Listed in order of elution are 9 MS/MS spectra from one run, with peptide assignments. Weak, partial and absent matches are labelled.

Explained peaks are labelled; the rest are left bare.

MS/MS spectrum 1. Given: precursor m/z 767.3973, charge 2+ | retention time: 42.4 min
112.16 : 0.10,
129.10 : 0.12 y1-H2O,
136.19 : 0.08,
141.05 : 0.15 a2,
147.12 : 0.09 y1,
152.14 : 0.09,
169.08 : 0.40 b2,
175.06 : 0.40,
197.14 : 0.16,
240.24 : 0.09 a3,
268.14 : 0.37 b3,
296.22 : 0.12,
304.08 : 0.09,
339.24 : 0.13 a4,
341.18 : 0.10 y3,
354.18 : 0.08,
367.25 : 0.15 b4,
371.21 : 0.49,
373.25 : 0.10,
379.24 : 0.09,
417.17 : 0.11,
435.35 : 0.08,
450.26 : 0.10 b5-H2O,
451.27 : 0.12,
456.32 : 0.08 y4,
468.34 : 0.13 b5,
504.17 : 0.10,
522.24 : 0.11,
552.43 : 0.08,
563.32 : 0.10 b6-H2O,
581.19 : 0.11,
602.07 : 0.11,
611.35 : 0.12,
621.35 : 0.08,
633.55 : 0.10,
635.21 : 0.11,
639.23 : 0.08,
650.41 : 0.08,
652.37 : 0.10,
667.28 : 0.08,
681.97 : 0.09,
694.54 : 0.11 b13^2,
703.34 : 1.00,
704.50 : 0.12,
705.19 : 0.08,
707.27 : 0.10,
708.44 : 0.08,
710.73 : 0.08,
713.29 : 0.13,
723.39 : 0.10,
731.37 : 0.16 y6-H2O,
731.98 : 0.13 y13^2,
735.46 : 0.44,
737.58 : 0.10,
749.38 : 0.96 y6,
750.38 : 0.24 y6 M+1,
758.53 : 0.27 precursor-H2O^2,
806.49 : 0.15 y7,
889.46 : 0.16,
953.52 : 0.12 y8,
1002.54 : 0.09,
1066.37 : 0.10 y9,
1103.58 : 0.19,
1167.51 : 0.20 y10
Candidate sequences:
  APVVTIM[Oxidation]GH[Carbamidomethyl]VDHGK | 70%
Measured neutral mass: 1532.780 Da

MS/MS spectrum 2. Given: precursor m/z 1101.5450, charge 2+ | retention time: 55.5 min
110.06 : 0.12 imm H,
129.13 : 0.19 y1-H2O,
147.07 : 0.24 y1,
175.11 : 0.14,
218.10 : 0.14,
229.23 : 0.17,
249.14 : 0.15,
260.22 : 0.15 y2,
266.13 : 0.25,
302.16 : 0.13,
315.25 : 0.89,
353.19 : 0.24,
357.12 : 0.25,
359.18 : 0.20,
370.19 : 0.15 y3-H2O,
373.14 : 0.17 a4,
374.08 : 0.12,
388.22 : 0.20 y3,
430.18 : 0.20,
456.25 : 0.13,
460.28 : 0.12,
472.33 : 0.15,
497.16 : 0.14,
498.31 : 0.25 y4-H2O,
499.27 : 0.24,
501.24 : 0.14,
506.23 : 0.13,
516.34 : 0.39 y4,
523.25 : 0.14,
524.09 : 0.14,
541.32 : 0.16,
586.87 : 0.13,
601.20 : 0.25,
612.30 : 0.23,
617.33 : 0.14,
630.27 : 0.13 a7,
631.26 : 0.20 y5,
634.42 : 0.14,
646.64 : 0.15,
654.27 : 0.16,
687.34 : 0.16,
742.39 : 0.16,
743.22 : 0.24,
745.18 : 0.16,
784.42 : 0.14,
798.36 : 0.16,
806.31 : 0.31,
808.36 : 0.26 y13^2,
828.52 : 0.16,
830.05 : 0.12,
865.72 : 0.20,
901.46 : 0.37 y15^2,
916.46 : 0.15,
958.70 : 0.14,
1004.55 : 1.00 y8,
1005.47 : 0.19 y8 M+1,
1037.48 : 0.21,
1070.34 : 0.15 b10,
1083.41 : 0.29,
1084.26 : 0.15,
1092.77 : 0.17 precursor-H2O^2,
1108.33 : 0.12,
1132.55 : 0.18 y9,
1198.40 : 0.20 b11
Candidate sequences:
  GDIDAN[Deamidated]AFQHKPYLDQQIK | 90%
  GDIDANAFQ[Deamidated]HKPYLDQQIK | 5%
Too few site-determining ions to place the modification firmly.
Elemental formula: C98H148N26O32 | Monoisotopic mass: 2201.0753 Da | Precursor error: +0.1 ppm | Bond coverage: 9 of 18 | Measured neutral mass: 2201.075 Da | Residues whose order the peaks leave open: G1-D4, A5-N6, A7-H10, P12-L14

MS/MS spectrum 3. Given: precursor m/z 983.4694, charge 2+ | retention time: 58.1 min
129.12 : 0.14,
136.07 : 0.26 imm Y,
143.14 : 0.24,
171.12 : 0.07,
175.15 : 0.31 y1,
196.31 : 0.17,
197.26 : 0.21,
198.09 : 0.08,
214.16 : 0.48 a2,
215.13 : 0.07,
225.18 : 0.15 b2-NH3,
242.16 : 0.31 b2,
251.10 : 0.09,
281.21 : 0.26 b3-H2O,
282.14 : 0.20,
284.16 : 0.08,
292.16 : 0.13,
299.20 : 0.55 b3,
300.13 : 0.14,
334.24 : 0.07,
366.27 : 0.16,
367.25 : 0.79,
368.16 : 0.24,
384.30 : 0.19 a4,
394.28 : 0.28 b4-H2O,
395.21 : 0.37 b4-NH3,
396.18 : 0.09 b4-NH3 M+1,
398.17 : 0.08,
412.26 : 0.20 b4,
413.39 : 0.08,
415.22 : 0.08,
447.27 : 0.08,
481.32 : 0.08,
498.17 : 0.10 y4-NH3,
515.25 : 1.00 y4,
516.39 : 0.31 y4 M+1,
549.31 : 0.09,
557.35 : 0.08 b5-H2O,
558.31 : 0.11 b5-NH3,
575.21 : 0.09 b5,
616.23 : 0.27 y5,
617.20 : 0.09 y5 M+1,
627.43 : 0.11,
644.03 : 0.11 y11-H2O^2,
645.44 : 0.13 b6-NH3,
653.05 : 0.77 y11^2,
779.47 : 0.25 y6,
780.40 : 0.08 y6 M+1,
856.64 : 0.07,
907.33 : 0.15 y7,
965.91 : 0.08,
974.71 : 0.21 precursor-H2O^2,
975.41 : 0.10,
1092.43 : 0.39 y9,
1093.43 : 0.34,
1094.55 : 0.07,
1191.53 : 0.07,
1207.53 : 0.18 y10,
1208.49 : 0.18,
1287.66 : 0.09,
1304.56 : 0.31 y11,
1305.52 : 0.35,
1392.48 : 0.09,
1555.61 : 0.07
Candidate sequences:
  QIGIYSPN[Deamidated]GQQYTPQDR | 85%
  QIGIYSPNGQ[Deamidated]QYTPQDR | 5%
Too few site-determining ions to place the modification firmly.
Elemental formula: C85H128N24O30 | Monoisotopic mass: 1964.9228 Da | Precursor error: +0.7 ppm | Bond coverage: 12 of 16 | Measured neutral mass: 1964.924 Da | Residues whose order the peaks leave open: Q1-I2, G9-Q10, P14-D16

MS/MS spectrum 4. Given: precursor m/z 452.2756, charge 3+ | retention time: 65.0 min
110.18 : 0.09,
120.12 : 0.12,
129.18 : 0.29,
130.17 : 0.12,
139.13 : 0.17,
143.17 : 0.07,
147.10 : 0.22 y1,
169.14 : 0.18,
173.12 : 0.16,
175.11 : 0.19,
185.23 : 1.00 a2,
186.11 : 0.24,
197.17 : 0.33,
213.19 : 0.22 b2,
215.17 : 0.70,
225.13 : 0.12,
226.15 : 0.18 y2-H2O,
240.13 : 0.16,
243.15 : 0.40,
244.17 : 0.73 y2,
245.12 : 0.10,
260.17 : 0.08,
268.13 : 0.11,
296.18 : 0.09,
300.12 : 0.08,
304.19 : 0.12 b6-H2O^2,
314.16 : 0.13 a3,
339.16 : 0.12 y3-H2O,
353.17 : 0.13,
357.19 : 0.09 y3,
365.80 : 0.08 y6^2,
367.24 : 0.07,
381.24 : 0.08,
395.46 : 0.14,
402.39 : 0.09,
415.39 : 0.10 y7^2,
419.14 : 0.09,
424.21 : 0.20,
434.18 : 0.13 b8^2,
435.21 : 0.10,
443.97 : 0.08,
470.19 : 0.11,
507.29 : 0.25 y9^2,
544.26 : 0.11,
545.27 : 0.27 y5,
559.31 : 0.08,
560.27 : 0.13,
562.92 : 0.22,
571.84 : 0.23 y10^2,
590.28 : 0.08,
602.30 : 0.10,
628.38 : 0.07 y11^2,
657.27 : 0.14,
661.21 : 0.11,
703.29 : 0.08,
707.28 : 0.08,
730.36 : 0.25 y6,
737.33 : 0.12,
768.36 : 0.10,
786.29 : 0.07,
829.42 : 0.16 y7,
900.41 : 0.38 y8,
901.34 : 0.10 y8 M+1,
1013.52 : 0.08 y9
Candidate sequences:
  VIEIAVK[Carbamidomethyl]GMLPK | 75%
Measured neutral mass: 1353.805 Da

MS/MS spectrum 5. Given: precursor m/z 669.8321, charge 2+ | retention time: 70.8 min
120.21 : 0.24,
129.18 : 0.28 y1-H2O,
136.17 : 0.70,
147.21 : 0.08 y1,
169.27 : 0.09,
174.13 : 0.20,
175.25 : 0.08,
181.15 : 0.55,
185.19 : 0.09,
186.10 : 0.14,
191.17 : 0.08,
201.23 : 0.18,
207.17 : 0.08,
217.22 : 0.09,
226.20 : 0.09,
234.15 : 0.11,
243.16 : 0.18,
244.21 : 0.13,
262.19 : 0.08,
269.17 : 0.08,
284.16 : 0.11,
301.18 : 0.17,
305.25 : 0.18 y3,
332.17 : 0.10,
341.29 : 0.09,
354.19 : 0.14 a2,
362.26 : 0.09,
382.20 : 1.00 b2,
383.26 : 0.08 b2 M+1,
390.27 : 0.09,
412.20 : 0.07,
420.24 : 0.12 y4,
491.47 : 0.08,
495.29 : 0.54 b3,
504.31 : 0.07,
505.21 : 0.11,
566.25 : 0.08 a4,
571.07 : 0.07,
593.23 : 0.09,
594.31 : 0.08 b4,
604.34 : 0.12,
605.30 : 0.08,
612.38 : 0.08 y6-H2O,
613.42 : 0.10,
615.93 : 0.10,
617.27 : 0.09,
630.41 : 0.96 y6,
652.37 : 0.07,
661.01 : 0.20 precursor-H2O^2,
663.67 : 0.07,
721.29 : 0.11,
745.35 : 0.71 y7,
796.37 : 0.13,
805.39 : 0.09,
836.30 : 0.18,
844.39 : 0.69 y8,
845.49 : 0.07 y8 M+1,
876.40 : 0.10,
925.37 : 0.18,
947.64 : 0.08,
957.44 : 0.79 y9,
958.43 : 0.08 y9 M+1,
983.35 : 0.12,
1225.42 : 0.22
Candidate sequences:
  YW[Dioxidation]LVDPLDGTK | 90%
Elemental formula: C62H91N13O20 | Monoisotopic mass: 1337.6503 Da | Precursor error: -0.5 ppm | Bond coverage: 7 of 10 | Measured neutral mass: 1337.650 Da | Residues whose order the peaks leave open: Y1-W2, P6-L7, G9-T10

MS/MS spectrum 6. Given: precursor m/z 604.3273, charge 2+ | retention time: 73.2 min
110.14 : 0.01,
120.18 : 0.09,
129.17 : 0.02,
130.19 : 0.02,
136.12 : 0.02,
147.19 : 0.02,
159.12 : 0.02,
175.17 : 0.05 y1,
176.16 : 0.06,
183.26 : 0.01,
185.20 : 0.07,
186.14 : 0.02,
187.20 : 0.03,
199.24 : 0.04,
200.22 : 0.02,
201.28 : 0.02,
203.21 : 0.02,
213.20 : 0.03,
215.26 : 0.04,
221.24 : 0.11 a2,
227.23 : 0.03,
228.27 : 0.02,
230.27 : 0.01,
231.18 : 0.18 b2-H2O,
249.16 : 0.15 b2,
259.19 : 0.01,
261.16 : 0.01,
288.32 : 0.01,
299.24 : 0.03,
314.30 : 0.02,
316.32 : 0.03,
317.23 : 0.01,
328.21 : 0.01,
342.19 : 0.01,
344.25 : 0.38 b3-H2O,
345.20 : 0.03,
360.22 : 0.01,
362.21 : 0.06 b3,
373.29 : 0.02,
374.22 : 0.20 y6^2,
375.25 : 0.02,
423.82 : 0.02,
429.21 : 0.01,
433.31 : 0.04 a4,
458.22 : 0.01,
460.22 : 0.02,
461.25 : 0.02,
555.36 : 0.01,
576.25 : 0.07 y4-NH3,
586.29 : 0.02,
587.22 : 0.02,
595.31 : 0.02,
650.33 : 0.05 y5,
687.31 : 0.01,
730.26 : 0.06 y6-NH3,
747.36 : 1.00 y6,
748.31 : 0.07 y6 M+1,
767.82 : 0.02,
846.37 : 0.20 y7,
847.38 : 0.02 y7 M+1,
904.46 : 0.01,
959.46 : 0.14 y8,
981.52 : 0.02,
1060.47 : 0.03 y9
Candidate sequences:
  FTIVPGW[Dioxidation]SIR | 90%
Elemental formula: C57H86N14O15 | Monoisotopic mass: 1206.6397 Da | Precursor error: +0.3 ppm | Bond coverage: 6 of 9 | Protein match: Putative virion structural protein 21 (SPN3US_0203, G5DEU6) | Residues: 281-290 | Taxon: Salmonella phage | Measured neutral mass: 1206.640 Da | Residues whose order the peaks leave open: G6-I9

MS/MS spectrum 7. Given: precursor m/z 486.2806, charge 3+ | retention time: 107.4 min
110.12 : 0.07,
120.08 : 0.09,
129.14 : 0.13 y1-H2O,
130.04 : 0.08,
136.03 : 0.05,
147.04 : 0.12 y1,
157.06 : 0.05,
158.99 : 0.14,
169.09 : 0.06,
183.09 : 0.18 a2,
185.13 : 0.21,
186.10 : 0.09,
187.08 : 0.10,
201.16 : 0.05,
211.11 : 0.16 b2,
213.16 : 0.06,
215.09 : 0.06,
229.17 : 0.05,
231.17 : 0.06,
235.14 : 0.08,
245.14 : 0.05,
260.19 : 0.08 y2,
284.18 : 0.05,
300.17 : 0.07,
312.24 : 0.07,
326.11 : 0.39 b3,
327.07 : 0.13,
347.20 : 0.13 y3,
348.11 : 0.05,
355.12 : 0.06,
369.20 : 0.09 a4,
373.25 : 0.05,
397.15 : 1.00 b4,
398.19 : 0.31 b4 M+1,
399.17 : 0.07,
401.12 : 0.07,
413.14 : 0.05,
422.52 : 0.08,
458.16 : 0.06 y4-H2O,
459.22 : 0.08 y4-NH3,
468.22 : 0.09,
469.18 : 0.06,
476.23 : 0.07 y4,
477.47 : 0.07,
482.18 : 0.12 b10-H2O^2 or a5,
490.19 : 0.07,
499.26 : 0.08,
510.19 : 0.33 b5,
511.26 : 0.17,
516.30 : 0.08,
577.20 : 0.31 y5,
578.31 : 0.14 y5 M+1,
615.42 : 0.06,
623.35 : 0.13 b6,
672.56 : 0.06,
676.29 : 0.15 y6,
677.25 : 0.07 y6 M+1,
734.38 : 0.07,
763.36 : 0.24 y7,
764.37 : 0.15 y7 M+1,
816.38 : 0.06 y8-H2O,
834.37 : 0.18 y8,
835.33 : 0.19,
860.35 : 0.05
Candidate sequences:
  [Delta:H(2)C(2)]-ALDAIIASVTESLK | 90%
Monoisotopic mass: 1455.8185 Da | Precursor error: +1.0 ppm | Bond coverage: 12 of 13 | Measured neutral mass: 1455.820 Da | Residues whose order the peaks leave open: A1-L2

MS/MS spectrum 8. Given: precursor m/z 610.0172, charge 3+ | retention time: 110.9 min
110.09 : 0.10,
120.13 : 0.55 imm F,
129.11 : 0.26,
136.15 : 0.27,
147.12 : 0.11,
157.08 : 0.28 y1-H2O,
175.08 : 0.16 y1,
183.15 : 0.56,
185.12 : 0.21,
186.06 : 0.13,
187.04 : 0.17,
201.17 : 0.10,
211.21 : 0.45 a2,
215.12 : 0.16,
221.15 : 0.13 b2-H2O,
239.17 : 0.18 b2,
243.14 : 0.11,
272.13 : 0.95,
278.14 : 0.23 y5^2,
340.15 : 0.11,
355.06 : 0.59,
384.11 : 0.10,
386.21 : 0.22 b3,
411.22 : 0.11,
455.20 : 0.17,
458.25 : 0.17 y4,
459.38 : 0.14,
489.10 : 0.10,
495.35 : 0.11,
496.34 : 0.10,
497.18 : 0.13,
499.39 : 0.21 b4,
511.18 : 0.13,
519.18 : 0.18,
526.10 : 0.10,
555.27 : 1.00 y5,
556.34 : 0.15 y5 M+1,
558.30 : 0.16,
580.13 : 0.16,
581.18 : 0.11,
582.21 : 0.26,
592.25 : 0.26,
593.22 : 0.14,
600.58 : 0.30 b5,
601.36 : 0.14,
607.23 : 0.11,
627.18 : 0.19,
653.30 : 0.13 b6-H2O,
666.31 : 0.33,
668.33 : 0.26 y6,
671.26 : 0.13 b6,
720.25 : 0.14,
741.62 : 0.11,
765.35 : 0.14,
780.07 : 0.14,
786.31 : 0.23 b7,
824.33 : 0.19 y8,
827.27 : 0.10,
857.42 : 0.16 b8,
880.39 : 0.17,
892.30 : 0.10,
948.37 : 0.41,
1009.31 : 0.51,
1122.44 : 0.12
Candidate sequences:
  [Delta:H(2)C(2)]-VIFLTADAFGVLPPVSR | 85%
Monoisotopic mass: 1827.0295 Da | Precursor error: +0.2 ppm | Bond coverage: 12 of 16 | Measured neutral mass: 1827.030 Da | Residues whose order the peaks leave open: V1-I2, G10-V11, P14-S16

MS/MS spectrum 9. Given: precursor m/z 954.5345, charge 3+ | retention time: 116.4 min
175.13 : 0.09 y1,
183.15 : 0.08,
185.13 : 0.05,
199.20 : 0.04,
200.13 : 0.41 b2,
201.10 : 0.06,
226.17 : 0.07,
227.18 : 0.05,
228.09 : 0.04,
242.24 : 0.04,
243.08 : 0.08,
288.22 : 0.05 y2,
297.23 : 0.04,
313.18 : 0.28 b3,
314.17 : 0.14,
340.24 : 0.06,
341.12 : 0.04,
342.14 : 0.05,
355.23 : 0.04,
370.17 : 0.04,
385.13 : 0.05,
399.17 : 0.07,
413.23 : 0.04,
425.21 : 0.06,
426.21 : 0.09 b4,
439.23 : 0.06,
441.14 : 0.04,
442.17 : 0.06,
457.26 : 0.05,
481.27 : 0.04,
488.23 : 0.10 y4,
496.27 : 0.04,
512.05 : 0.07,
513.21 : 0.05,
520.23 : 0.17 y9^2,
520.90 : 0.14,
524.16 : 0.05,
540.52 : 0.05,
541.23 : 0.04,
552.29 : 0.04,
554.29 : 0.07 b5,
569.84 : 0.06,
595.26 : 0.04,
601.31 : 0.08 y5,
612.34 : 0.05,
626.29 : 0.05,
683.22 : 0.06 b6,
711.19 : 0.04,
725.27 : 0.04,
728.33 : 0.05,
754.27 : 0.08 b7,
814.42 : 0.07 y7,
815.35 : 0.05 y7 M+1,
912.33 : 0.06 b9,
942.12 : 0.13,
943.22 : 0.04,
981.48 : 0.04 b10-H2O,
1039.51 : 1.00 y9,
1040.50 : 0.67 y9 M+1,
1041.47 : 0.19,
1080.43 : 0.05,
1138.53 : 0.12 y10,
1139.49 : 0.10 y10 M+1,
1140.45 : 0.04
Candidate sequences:
  AQILQQ[Deamidated]AGTSVLAQANQVPQNVLSLLR | 90%
  AQILQ[Deamidated]QAGTSVLAQANQVPQNVLSLLR | 5%
Too few site-determining ions to place the modification firmly.
Elemental formula: C124H213N37O40 | Monoisotopic mass: 2860.5771 Da | Precursor error: +1.6 ppm | Bond coverage: 14 of 26 | Measured neutral mass: 2860.582 Da | Residues whose order the peaks leave open: A1-Q2, G8-T9, S10-Q17, P19-Q20, N21-V22, S24-L25

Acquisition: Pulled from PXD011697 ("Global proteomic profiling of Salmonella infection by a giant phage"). The sample material stems from Salmonella phage SPN3US. Sample conditions: material: cells; medium: M9CA medium with glucose. Peptides were produced with trypsin as the protease. For these measurements the instrument was Orbitrap Fusion Lumos. Fragment tolerance: 0.5 m/z.